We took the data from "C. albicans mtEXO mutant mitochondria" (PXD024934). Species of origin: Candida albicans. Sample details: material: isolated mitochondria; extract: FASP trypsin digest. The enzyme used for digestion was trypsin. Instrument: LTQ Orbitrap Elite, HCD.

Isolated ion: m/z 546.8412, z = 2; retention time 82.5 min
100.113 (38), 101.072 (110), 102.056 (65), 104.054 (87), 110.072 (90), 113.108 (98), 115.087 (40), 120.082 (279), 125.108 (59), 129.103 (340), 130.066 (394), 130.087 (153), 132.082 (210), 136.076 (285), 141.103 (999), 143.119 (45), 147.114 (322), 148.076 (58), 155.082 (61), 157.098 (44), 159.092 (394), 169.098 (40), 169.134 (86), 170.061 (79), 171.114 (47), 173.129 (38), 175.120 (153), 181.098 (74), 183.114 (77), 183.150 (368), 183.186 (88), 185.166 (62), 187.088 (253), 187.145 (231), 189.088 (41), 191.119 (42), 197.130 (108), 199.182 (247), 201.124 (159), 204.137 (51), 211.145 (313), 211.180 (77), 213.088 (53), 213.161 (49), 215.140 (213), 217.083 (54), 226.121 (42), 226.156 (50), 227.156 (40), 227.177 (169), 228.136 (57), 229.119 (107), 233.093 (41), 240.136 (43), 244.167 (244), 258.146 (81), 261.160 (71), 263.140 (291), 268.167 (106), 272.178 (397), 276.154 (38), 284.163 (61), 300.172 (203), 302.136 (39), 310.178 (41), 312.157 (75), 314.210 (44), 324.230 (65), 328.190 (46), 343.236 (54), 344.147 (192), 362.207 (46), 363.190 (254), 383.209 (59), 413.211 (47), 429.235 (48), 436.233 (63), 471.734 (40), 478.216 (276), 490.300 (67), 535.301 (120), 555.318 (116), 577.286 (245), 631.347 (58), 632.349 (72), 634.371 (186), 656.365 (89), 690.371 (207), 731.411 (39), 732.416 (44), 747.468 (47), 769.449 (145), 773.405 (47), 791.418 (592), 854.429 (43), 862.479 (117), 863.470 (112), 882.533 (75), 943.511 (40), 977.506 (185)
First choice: LPIITPDVPK
Match probability: 0.99
Mods: none | Molecular formula: C52H89N11O14 | Theoretical neutral mass: 1091.6590 Da | Mass error: +8.0 ppm | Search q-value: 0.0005 | Protein: Large ribosomal subunit protein mL46 (CAALFM_C500820WA, Q59X93) | Location: 33-42 | Taxon: Candida albicans | Measured neutral mass: 1091.668 Da | Order taken from the database: P6-D7
Assignments:
183.15 → a2
129.10 → y1-H2O
147.11 → y1
211.15 → b2
244.17 → y2
130.09 → y1-NH3
769.45 → y7
555.32 → y5
656.37 → y6
882.53 → y8
490.30 → y9(2+)
324.23 → b3
343.24 → y3
226.16 → y2-H2O